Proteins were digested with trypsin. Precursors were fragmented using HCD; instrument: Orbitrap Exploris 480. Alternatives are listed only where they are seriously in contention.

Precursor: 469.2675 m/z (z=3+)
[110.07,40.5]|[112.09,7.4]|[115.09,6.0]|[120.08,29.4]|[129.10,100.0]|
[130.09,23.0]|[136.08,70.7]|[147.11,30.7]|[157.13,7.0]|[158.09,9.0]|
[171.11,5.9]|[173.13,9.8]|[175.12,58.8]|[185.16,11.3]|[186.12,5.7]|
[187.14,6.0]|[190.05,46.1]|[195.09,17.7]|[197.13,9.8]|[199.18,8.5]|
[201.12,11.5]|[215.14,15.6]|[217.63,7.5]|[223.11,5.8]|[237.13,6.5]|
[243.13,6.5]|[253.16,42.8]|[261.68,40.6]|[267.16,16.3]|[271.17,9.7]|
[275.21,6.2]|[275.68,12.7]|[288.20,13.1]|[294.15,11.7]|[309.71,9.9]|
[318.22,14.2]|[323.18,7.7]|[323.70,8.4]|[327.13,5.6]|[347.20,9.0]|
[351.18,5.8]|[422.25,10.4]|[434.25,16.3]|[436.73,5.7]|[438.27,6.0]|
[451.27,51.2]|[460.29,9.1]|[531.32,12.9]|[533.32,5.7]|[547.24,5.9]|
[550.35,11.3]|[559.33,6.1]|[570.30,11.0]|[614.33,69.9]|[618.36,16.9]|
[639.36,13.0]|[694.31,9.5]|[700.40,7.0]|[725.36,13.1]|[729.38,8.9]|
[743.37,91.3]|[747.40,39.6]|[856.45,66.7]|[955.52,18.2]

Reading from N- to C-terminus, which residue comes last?
That is arginine (R).

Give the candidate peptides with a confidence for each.
KKGHVLEYYIR
Confidence in the match: near certain
Close rivals: n/a

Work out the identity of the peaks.
immonium H 110.07; immonium R-NH3 112.09; b2++ 129.10; immonium Y 136.08; y1-NH3+ 158.09; y1+ 175.12; internal KG 186.12; internal GH 195.09; internal LE-CO 215.14; b4-NH3++ 217.63; internal HV 237.13; internal LE 243.13; b5-NH3++ 267.16; y2-NH3+ 271.17; b5++ 275.68; y2+ 288.20; internal GHV 294.15; internal KGH 323.18; b6-NH3++ 323.70; internal YY 327.13; b4-NH3+ 434.25; b5-NH3+ 533.32; b5+ 550.35; y4+ 614.33; y10++ 639.36; y5-H2O+ 725.36; y5+ 743.37; y6+ 856.45